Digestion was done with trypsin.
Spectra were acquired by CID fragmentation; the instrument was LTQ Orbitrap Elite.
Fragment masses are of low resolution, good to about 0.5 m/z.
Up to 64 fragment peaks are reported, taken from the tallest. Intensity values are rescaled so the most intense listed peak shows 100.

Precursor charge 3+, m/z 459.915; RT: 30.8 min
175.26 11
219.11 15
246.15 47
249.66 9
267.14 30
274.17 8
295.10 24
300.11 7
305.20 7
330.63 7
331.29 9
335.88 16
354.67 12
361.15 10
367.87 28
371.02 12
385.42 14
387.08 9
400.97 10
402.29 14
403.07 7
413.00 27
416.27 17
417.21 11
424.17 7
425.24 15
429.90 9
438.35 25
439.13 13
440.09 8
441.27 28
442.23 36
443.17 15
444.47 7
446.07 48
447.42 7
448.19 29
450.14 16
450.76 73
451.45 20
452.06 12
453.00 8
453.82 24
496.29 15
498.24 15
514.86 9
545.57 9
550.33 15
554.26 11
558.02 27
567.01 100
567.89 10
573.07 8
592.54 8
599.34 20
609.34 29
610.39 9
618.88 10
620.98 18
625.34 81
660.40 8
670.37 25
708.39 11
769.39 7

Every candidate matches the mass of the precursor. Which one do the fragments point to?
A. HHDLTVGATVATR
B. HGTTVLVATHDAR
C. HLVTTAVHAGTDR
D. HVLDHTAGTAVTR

Chosen: B (HGTTVLVATHDAR).

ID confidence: 99%
Annotation: y1 = 175.26; y2 = 246.15; y3 = 361.15; y4 = 498.24; y4++ = 249.66; y5 = 599.34; y5++ = 300.11; y6 = 670.37; y6++ = 335.88; y7 = 769.39; y7++ = 385.42; y8++ = 442.23; y11++ = 592.54; y12++ = 620.98; b5 = 496.29; b6 = 609.34; b6++ = 305.20; b7 = 708.39; b7++ = 354.67; b11++ = 567.01; b6 M+1 = 610.39